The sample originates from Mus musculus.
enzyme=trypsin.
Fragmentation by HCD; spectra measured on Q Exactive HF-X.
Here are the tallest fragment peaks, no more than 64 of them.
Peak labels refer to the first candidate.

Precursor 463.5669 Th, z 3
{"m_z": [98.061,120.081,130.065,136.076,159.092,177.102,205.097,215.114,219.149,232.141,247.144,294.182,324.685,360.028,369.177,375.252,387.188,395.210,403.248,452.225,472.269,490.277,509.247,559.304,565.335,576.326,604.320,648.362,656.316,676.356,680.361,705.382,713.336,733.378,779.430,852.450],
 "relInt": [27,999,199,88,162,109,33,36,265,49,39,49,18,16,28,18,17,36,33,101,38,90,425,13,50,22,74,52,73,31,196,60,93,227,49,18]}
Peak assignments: 232.141 y2 +GR | 452.225 y4 +GY | 509.247 y5 +G | 656.316 y6 +F | 713.336 y7 +G | 403.248 b3 +RVF | 490.277 b4 +S | 676.356 b5 +W | 733.378 b6 +G | 215.114 y2-NH3 | 120.081 b2-NH3++ | 472.269 b4-H2O | 375.252 a3 | 648.362 a5 | 705.382 a6 | 177.102 GF-CO internal | 205.097 GF internal | 219.149 VF-CO internal | 247.144 VF internal | 136.076 Imm-Y | 159.092 Imm-W
Match: RVFSWGFGGYGR (prob. 99%)
Mods: none; Calculated monoisotopic mass: 1387.6786 Da; Error: +0.2 ppm; Matched intensity: 79%; Bond coverage: 7 of 11; Species: Mus musculus; Measured neutral mass: 1387.679 Da; Order taken from the database: R1-F3, G9-Y10, G11-R12